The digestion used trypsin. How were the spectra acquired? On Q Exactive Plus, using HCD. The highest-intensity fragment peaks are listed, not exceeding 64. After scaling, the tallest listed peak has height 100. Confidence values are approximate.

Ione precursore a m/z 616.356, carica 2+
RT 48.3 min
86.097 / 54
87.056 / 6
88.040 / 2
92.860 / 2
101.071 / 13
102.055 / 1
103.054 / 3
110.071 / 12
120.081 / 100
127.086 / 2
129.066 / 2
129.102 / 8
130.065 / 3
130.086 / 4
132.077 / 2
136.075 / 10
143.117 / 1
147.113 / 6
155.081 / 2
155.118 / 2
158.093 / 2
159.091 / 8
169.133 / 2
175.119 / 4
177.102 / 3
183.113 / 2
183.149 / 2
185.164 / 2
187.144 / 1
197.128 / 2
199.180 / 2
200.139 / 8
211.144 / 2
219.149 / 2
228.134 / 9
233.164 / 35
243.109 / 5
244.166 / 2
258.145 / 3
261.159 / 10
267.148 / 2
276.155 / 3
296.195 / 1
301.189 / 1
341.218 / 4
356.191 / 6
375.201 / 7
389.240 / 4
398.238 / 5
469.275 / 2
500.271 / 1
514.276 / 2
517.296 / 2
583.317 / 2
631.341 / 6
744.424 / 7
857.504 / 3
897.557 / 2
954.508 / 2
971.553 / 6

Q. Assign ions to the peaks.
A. y1 +K 147.113; y2 +E 276.155; y3 +L 389.240; y4 +Q 517.296; y5 +N 631.341; y6 +L 744.424; y7 +L 857.504; y8 +N 971.553; b2 +FL 261.159; b3 +N 375.201; y1-H2O 129.102; y1-NH3 130.086; y2-H2O 258.145; y4-NH3 500.271; a2 233.164; LN-CO internal 200.139; LN internal 228.134; NQ internal 243.109; LNL internal 341.218; LNQ internal 356.191; LLNQ internal 469.275; imm(L/I) 86.097; imm(N) 87.056; imm(Q) 101.071; imm(E) 102.055; imm(F) 120.081

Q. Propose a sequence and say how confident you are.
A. FLNLLNQLEK
Assignment confidence: 0.99

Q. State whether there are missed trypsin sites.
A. No site was missed.